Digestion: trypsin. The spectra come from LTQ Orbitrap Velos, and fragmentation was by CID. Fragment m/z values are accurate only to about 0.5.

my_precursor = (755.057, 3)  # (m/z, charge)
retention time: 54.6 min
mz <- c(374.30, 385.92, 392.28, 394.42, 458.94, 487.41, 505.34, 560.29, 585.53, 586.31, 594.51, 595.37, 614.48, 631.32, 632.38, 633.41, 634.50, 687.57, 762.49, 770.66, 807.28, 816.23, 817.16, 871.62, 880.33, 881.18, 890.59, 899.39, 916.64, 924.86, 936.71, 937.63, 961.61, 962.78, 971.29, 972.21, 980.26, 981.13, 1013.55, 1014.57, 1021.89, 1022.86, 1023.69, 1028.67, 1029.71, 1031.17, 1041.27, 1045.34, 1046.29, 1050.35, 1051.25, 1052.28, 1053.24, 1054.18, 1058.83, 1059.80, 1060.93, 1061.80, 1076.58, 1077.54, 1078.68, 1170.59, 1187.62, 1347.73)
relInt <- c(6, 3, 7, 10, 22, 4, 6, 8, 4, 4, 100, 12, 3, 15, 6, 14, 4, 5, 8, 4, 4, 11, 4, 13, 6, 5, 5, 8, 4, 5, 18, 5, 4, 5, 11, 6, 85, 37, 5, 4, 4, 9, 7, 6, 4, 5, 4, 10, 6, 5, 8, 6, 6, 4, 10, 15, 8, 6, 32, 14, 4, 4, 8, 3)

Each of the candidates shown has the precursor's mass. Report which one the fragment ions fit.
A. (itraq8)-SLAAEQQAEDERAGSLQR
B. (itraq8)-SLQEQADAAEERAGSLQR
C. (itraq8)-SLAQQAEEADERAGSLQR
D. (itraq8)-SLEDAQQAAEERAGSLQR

B, which is (itraq8)-SLQEQADAAEERAGSLQR. b and y ions that find a matching peak: 16 for A, 24 for B, 16 for C and 19 for D.

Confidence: 0.99
Fragment assignments:
ion	m/z
y5	560.29
y6 +A	631.32
y7 2+ +R	394.42
y8 +E	916.64
y11 +AAE	1187.62
y11 2+	594.51
y13 2+ +AD	687.57
y15 2+ +EQ	816.23
y17 2+ +LQ	936.71
b1 +(itraq8)-S	392.28
b2 +L	505.34
b3 +Q	633.41
b4 +E	762.49
b5 +Q	890.59
b6 +A	961.61
b7 +D	1076.58
b10 +AAE	1347.73
b17 2+	1045.34
y11-NH3	1170.59
b2-H2O	487.41
y8 2+ or y13 3+	458.94
y6 isotope	632.38
b3 isotope	634.50
b7 isotope	1077.54